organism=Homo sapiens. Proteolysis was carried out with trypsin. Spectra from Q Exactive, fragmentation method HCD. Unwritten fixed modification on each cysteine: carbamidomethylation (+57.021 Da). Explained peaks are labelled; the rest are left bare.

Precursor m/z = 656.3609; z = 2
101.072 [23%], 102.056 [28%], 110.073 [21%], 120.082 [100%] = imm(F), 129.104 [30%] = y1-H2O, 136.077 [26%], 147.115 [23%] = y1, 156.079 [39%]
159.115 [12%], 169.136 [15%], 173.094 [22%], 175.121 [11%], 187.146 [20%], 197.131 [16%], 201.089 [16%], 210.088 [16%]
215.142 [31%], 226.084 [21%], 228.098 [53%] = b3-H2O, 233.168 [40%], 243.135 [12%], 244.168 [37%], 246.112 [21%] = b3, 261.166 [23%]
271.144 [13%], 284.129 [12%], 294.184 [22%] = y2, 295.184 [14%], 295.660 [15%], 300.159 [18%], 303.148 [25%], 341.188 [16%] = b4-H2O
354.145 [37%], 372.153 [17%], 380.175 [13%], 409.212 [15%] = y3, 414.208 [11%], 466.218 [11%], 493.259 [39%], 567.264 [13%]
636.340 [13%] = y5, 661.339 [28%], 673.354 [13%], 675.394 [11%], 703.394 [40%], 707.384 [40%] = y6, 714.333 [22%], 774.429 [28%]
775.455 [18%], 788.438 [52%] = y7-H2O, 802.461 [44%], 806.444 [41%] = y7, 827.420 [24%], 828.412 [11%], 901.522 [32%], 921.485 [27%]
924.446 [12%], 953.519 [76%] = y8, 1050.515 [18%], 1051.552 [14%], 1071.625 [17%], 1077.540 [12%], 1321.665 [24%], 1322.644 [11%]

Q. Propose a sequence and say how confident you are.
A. GSTIFVANLDFK
ID confidence: confident, 99%